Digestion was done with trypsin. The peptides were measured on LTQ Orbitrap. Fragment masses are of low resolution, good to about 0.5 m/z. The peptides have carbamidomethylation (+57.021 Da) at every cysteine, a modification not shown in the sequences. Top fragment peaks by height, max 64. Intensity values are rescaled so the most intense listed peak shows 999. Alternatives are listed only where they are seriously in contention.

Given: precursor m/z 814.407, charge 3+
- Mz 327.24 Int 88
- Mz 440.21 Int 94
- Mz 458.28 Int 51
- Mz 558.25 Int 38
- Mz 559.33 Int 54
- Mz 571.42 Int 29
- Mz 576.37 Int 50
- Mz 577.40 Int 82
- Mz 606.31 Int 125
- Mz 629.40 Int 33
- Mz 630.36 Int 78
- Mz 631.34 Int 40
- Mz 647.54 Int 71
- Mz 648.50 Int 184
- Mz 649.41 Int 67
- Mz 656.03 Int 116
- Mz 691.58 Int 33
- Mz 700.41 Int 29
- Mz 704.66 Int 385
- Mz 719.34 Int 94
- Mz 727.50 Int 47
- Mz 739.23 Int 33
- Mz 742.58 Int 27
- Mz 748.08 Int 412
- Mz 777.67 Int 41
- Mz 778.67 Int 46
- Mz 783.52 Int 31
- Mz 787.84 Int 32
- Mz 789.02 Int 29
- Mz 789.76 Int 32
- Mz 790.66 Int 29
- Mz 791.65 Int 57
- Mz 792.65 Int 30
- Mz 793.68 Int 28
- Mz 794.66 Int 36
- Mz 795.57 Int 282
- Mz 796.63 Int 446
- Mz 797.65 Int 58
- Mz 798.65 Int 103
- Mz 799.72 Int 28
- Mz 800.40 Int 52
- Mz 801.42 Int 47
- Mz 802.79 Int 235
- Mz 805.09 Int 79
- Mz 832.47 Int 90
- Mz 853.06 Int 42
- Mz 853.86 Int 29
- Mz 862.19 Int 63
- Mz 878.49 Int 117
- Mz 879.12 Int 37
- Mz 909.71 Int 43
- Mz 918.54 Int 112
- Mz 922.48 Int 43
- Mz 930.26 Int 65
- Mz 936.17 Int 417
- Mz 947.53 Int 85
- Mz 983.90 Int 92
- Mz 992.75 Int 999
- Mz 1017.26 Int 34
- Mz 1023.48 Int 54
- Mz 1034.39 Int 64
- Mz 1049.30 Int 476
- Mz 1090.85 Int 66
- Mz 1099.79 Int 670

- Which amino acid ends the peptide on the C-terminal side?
  K = lysine.

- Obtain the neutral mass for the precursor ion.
  2440.199 Da, which is the difference m/z − 1.00728 multiplied by 3.

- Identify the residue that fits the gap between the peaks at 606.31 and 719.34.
  It works out to 113.03, which fits leucine or isoleucine (L/I) (residue mass 113.08).

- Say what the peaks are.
  y7+ 606.31, y8+ 719.34, y9+ 832.47, y13++ 656.03, y14++ 704.66, y15++ 748.08, y17++ 878.49, y18++ 936.17, y19++ 992.75, y20++ 1049.30, y21++ 1099.79, b4+ 458.28, b5+ 571.42, b7+ 800.40, b8+ 947.53, b9+ 1034.39, b15++ 862.19, b16++ 918.54, b3-H2O+ 327.24, b4-H2O+ 440.21, b14-H2O++ 796.63

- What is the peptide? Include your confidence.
  NETIIDNFSPHQNVIIGSNGSGK
ID confidence: 0.99
Close rivals: none

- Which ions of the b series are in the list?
  b4, b5, b7, b8, b9, b15 and b16.

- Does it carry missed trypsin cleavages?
  No missed sites.

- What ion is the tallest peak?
  The m/z 992.75 peak is y19++, meaning the last 19 residues (IDNFSPHQNVIIGSNGSGK), charge 2+.

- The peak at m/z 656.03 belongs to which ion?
  The m/z 656.03 peak is y13++, meaning the last 13 residues (HQNVIIGSNGSGK), charge 2+.